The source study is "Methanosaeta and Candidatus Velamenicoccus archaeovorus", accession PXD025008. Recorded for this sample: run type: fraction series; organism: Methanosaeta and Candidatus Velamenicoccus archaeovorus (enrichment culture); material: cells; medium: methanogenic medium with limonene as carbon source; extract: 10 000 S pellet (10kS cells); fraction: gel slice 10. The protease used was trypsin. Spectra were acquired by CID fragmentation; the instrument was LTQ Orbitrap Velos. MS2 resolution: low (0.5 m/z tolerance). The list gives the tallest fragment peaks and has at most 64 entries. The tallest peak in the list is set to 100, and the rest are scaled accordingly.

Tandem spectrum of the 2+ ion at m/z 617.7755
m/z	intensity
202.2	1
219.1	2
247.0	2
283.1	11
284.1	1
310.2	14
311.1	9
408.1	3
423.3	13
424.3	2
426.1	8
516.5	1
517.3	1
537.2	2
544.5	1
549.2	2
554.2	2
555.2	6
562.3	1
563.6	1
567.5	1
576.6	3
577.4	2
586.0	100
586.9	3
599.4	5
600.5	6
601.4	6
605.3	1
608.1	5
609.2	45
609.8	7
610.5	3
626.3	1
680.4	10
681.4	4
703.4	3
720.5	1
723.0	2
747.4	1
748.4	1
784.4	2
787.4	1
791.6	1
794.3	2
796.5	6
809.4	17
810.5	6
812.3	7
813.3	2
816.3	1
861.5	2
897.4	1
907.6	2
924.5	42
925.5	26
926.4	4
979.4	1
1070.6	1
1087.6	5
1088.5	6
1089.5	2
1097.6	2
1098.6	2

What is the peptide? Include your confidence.
- M[+15.9949]YDEAWIYK	almost certain

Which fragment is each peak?
  310.2 y(2) +YK
  423.3 y(3) +I
  680.4 y(5) +AW
  809.4 y(6) +E
  924.5 y(7) +D
  1087.6 y(8) +Y
  311.1 b(2) +M[+15.9949]Y
  426.1 b(3) +D
  555.2 b(4) +E
  626.3 b(5) +A
  812.3 b(6) +W
  925.5 b(7) +I
  1088.5 b(8) +Y
  408.1 b(3)-18
  794.3 b(6)-18
  283.1 a(2)
  424.3 y(3) 13C
  681.4 y(5) 13C
  810.5 y(6) 13C
  813.3 b(6) 13C
  926.4 b(7) 13C
  1089.5 b(8) 13C

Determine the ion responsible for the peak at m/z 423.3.
m/z 423.3: y(3), the last 3 residues (IYK), charge 1+.